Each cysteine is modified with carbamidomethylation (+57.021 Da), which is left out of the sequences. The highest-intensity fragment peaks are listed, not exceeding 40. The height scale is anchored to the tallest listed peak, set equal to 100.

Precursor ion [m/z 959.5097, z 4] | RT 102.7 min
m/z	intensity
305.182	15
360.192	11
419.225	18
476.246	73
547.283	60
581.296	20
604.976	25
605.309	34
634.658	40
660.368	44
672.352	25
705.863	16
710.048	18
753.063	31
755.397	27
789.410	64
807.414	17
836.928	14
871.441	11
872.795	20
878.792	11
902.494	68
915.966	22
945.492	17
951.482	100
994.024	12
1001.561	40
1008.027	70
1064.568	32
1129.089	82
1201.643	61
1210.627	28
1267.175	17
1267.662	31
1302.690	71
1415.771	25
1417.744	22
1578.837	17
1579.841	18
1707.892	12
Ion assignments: 305.182 is y3, 419.225 is y4, 476.246 is y5, 547.283 is y6, 634.658 is b19+++, 660.368 is y7, 672.352 is b20+++, 705.863 is b14++, 710.048 is b21+++, 753.063 is b22+++, 755.397 is b15++, 789.410 is y8, 807.414 is b23+++, 836.928 is b16++, 871.441 is b17-H2O++, 878.792 is b25+++, 902.494 is y9, 915.966 is b18++, 945.492 is b27+++, 951.482 is b19++, 1001.561 is y10, 1008.027 is b20++, 1064.568 is b21++, 1129.089 is b22++, 1201.643 is y12, 1210.627 is b23++, 1302.690 is y13, 1415.771 is y14, 1578.837 is y15, 1579.841 is y15 13C, 1707.892 is y16
Proposed sequence: [Carbamyl]-TRTTSHGRVGATAAVYSAAILEYLTAEVLELAGNASK
Conf.: secure
Modifications: carbamylation on the N-terminus
Precursor error: +4.8 ppm
Bonds covered: 19 of 36
Protein: Histone H2A.V (H2AZ2, Q71UI9)
Residues: 39-75
Organism: Homo sapiens
Precursor neutral mass: 3834.010 Da
Stretches of unproven order: T1-A14, S17-A18, A26-E27, A35-K37

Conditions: Sample from Homo sapiens. Experimental condition: strain: U2OS; treatment: untreated; time: 0 h; extract: His10-SUMO-2 conjugate purification (denaturing). Cleavage enzyme: trypsin. Which fragmentation method? HCD.